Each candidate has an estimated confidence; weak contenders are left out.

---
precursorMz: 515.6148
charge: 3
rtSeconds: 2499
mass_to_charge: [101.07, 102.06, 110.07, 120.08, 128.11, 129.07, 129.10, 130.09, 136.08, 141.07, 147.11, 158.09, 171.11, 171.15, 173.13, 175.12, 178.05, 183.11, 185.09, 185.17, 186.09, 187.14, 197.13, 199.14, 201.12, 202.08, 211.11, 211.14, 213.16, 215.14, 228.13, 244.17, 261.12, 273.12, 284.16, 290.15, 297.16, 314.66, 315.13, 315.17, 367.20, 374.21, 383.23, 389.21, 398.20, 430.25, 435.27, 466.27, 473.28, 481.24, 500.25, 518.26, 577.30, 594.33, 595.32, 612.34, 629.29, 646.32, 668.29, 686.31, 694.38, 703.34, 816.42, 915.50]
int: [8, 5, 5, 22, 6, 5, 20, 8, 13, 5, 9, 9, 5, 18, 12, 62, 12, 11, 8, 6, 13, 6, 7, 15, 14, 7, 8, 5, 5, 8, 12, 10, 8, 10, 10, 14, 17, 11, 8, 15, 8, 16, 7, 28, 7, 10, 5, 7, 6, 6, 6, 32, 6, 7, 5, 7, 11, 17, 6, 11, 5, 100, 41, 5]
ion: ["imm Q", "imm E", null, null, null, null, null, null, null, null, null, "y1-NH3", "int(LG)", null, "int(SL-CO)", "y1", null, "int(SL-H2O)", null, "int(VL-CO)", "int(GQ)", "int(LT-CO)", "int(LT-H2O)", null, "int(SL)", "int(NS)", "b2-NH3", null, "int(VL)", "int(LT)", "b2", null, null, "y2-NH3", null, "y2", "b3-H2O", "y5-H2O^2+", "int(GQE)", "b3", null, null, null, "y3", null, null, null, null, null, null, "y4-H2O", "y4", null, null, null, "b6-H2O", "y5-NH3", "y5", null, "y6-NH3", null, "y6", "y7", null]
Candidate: LNSLTTVLGQEVDR [very strong, 99%]
Modifications: none | Elemental formula: C65H113N19O24 | Theoretical neutral mass: 1543.8206 Da | Share of listed intensity explained: 65% | Cleavages seen: 9 of 13 | Protein match: Dynein axonemal heavy chain 6 (DNAH6, Q9C0G6) | Position in protein: 3891-3904 | Order not shown by the fragments: L1-N2, L4-V7

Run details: Sample from Homo sapiens. The peptides come from proteins digested with trypsin. Precursors were fragmented using HCD.